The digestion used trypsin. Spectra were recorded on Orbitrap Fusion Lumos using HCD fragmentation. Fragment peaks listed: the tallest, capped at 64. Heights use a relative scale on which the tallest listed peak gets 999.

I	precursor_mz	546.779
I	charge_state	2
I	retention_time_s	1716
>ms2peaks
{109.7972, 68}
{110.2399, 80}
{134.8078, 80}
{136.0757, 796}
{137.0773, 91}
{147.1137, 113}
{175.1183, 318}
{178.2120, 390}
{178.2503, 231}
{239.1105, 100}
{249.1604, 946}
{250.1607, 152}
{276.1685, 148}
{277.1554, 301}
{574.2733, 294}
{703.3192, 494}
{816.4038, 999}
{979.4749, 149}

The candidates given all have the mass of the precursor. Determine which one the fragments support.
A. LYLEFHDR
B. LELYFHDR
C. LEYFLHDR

LYLEFHDR, candidate A.

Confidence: confident
Peak identities: 136.08 (immonium Y); 137.08 (immonium Y 13C); 175.12 (y1); 249.16 (a2); 277.16 (b2); 574.27 (y4); 703.32 (y5); 816.40 (y6); 979.47 (y7)